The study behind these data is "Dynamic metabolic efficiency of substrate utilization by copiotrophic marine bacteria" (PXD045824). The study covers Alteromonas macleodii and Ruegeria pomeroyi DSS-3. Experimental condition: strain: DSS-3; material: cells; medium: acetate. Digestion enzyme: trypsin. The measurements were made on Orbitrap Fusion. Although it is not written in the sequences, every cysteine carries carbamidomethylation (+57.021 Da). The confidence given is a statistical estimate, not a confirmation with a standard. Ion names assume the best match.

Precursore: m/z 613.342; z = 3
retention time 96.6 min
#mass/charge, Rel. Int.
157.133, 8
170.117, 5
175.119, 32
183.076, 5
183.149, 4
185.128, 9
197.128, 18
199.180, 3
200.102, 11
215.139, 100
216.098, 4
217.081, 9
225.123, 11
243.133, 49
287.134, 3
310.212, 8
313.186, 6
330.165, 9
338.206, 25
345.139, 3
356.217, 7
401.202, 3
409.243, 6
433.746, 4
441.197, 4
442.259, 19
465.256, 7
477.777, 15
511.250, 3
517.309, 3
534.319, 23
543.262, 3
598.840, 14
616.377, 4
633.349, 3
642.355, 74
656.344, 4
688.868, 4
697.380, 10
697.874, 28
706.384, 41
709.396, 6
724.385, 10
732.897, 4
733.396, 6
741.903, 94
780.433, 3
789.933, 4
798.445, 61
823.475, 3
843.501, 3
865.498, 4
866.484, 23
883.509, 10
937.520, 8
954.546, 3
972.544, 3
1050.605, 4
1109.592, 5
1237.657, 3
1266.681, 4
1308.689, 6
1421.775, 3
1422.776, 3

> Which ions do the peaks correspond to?
175.119: y1 +R; 883.509: y7; 442.259: y7^2+; 954.546: y8 +A; 477.777: y8^2+; 534.319: y9^2+ +L; 598.840: y10^2+ +E; 706.384: y12^2+ +QS; 741.903: y13^2+ +A; 798.445: y14^2+ +I; 243.133: b2 +EI; 356.217: b3 +I; 543.262: y4-17; 656.344: y5-17; 865.498: y7-18; 866.484: y7-17; 433.746: y7-17^2+; 937.520: y8-17; 1050.605: y9-17; 1266.681: y11-17; 633.349: y11-18^2+; 697.380: y12-18^2+; 697.874: y12-17^2+; 732.897: y13-18^2+; 733.396: y13-17^2+; 789.933: y14-17^2+; 225.123: b2-18; 338.206: b3-18; 409.243: b4-18; 215.139: a2; 157.133: int(IA-28); 185.128: int(IA); 200.102: int(AQ); 216.098: int(QS); 217.081: int(SE); 287.134: int(AQS); 313.186: int(IAQ); 330.165: int(SEL); 345.139: int(QSE); 401.202: int(SELA); 709.396: int(PILNRD)

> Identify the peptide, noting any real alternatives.
EIIAQSELAPILNRDR
Chance of being right: 99%

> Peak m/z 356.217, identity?
The ion b3 gives the peak at m/z 356.217; it corresponds to the first 3 residues (EII), charge 1+.

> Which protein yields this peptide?
Protein HflK (SPO1329, Q5LTT3, Ruegeria pomeroyi), residues 206 to 221.